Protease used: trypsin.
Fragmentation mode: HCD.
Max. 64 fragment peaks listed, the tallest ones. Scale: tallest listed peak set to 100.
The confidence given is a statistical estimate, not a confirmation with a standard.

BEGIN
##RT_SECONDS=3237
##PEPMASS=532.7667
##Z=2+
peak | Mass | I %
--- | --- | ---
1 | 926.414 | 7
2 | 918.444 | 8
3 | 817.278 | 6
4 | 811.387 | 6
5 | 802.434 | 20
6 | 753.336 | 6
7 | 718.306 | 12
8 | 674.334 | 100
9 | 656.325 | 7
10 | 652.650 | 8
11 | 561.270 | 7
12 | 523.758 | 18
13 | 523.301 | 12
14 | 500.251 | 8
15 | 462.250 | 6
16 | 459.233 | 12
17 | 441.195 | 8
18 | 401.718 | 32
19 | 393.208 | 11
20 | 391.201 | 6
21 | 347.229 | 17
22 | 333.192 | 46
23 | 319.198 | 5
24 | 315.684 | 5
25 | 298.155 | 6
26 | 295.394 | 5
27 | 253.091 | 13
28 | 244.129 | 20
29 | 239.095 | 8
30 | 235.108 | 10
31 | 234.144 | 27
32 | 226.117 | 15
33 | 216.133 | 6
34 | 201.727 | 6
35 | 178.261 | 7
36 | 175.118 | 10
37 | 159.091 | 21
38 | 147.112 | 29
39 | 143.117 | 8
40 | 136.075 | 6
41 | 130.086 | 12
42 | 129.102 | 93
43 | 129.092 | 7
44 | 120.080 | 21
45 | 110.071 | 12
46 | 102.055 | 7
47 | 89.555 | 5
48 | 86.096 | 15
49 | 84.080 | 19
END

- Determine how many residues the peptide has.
  9 residues in total.

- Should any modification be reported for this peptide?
  No modification to report.

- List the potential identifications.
  FDKPDDLSK
Confidence: 99%
Not ruled out: none

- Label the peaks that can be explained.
  * 84.08 = immonium K-NH3
* 86.10 = immonium L/I
* 120.08 = immonium F
* 129.10 = y1-H2O
* 130.09 = y1-NH3
* 147.11 = y1
* 216.13 = y2-H2O
* 234.14 = y2
* 235.11 = a2
* 244.13 = int(DK)
* 347.23 = y3
* 391.20 = b3
* 393.21 = y7-NH3 2+
* 401.72 = y7 2+
* 441.20 = int(PDDL)
* 459.23 = y8 2+
* 462.25 = y4
* 523.76 = parent-H2O 2+
* 656.33 = y6-H2O
* 674.33 = y6
* 718.31 = b6
* 802.43 = y7